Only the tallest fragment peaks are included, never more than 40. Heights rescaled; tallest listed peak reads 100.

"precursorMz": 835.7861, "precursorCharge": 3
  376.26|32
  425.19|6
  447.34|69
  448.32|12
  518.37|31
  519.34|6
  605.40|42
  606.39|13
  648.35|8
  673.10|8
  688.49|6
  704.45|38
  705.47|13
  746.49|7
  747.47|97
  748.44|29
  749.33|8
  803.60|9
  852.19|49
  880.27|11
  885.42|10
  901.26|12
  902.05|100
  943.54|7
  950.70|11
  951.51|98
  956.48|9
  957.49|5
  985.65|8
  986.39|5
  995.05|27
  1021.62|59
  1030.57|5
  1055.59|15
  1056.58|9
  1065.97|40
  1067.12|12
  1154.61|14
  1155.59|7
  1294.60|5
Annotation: {"376.26": "y1", "447.34": "y2", "518.37": "y3", "605.40": "y4", "704.45": "y5", "803.60": "y6", "880.27": "y15++", "648.35": "b4", "747.47": "b5", "943.54": "b7", "673.10": "b10++", "852.19": "b14++", "1065.97": "b19++", "985.65": "b17-H2O++", "448.32": "y2 isotope", "519.34": "y3 isotope", "606.39": "y4 isotope", "705.47": "y5 isotope", "748.44": "b5 isotope"}
Leading candidate: [TMT6plex]-SSLMVPVC[Carbamidomethyl]QLGDDAVVSAAK[TMT6plex]
Est. probability: 0.99
Formula: C102[13C]8H187N25[15N]2O34S2; Taxon: Pelagomonas calceolata; Precursor neutral mass: 2504.336 Da; Order not shown by the fragments: S1-M4, P6-V7, C8-L10, G11-A14

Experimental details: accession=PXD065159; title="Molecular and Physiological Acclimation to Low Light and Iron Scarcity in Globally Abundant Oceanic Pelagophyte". The analysed material came from Pelagomonas calceolata. Conditions of this sample: strain: CCMP1756; material: cells; medium: Aquil synthetic seawater; mixed conditions: iron replete, deplete and resupply at high and low light, day and night, plus pooled reference; fraction: 3. The protease here was trypsin. Instrument and fragmentation method: LTQ Orbitrap Velos, CID. Fragment masses are of low resolution, good to about 0.5 m/z.